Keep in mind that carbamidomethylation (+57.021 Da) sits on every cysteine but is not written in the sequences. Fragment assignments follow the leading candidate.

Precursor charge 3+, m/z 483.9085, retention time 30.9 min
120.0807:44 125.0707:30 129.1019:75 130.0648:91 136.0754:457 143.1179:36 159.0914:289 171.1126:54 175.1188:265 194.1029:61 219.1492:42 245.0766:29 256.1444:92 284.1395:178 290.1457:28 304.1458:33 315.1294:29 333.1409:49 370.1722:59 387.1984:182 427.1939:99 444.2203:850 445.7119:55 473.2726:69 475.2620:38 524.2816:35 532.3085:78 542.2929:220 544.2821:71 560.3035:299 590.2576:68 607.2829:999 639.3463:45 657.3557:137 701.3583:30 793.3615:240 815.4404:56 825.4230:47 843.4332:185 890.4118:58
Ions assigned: 175.1188 = y1 | 290.1457 = y2 | 387.1984 = y3 | 194.1029 = y3++ | 444.2203 = y4 | 607.2829 = y5 | 304.1458 = y5++ | 793.3615 = y6 | 890.4118 = y7 | 445.7119 = y7++ | 473.2726 = b5 | 560.3035 = b6 | 657.3557 = b7 | 843.4332 = b8 | 370.1722 = y3-NH3 | 427.1939 = y4-NH3 | 590.2576 = y5-NH3 | 542.2929 = b6-H2O | 639.3463 = b7-H2O | 825.4230 = b8-H2O | 532.3085 = a6 | 815.4404 = a8 | 256.1444 = internal PW-CO | 284.1395 = internal PW | 333.1409 = internal SSAS | 136.0754 = imm(Y) | 159.0914 = imm(W)
Proposed sequence: KVSSASPWYGPDR
Chance of being right: 99%
Next best: none
Elemental formula: C65H96N18O20
Calculated mass: 1448.7048 Da
Matched intensity: 90%
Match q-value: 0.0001
Observed mass: 1448.704 Da

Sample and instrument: organism=Lathyrus oleraceus. For digestion, trypsin was used. Spectra from Orbitrap Eclipse.